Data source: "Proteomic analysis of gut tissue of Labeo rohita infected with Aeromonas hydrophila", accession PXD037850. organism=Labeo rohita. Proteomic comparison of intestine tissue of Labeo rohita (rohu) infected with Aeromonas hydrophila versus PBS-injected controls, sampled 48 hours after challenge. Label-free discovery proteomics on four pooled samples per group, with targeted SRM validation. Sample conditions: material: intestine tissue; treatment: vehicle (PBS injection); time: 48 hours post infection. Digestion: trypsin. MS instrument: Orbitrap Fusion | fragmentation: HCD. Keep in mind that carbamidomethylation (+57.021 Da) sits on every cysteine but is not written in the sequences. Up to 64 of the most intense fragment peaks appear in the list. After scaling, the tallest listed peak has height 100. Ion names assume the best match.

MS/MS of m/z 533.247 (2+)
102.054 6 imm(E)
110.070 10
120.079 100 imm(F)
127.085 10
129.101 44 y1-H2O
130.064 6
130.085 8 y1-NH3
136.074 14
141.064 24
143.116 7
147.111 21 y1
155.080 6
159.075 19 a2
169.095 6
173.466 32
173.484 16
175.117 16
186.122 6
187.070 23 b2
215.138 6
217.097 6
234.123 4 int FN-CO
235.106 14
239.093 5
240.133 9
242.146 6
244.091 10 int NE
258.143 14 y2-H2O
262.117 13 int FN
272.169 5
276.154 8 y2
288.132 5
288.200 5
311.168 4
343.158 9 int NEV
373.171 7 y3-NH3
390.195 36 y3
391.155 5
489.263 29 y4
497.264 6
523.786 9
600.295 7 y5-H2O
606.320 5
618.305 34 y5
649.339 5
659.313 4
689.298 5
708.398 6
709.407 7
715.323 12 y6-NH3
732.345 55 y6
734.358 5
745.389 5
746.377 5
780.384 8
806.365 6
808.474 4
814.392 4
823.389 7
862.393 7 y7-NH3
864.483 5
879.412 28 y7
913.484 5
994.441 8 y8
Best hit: ADFNEVNEK (0.99)
Molecular formula: C45H68N12O18
Calculated monoisotopic mass: 1064.4775 Da
Intensity explained: 61%
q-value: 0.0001
Neutral mass: 1064.479 Da